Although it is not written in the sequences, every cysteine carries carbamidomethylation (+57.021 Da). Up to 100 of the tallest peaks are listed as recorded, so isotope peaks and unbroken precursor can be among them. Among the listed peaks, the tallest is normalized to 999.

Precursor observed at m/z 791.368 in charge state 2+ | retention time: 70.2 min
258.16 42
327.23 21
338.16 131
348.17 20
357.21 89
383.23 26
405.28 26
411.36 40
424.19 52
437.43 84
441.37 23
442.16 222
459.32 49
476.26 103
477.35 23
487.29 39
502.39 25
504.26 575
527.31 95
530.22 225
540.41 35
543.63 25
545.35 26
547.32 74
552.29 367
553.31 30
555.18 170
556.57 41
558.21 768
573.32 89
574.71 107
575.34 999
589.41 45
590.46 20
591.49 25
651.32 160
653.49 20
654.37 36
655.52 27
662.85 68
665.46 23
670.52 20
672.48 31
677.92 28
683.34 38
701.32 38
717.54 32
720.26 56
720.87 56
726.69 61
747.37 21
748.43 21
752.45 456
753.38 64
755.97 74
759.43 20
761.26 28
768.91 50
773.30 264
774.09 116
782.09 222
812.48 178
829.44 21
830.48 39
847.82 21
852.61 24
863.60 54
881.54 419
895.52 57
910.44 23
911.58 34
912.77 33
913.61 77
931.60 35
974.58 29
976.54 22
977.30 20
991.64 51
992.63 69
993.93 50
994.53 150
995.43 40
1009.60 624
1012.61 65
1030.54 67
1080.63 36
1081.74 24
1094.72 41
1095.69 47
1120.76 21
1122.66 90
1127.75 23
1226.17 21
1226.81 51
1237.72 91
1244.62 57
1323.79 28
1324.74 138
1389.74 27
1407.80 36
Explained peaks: {"258.16": "b2", "327.23": "b3-H2O", "338.16": "y2", "437.43": "y3", "442.16": "b4-H2O", "545.35": "a5", "552.29": "y4", "553.31": "y4 M+1", "555.18": "b5-H2O", "573.32": "b5", "651.32": "y5", "683.34": "b6-H2O", "701.32": "b6", "752.45": "y6", "753.38": "y6 M+1", "812.48": "b7-H2O", "830.48": "b7", "881.54": "y7", "931.60": "b8", "991.64": "y8-H2O", "992.63": "y8-NH3", "1009.60": "y8", "1012.61": "b9-H2O", "1030.54": "b9", "1122.66": "y9", "1237.72": "y10", "1244.62": "b11", "1324.74": "y11", "1389.74": "b12-H2O", "1407.80": "b12"}
Hits:
1. EQSDIQETVDVYR, good
PTMs: none | Elemental formula: C66H104N18O27 | Cleavages seen: 11 of 12 | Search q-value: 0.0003 | Precursor neutral mass: 1580.721 Da | Order taken from the database: E1-Q2

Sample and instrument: Sample origin: Bacillus subtilis subsp. subtilis str. 168. Sample conditions: strain: 168 trp+; material: cells; extract: trypsin digest; method: LTQ Orbitrap Elite, CID. Cleaved with trypsin. Method used for fragmentation: CID. Low-resolution MS/MS; allow 0.5 m/z on fragment masses.